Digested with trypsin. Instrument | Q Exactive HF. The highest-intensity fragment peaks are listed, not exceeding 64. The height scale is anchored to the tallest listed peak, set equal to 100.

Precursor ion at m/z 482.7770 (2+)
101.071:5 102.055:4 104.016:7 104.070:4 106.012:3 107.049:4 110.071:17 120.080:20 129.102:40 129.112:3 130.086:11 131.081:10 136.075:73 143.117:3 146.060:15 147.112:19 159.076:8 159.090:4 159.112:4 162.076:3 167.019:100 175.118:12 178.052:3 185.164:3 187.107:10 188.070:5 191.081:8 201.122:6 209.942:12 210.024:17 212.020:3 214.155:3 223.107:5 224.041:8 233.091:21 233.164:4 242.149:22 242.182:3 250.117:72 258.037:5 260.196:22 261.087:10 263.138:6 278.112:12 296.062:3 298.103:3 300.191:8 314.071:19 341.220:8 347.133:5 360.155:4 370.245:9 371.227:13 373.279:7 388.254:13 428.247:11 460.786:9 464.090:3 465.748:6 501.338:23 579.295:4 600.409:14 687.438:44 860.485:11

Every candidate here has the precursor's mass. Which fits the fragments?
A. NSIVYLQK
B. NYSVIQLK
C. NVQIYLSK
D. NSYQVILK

Option B, NYSVIQLK.

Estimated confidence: 0.99
Annotated peaks: 101.071 (imm. Q) | 129.102 (y1-H2O) | 130.086 (y1-NH3) | 136.075 (imm. Y) | 147.112 (y1) | 250.117 (a2) | 260.196 (y2) | 261.087 (b2-NH3) | 278.112 (b2) | 300.191 (int SVI) | 341.220 (int VIQ) | 347.133 (b3-H2O) | 370.245 (y3-H2O) | 371.227 (y3-NH3) | 388.254 (y3) | 428.247 (int SVIQ) | 501.338 (y4) | 600.409 (y5) | 687.438 (y6)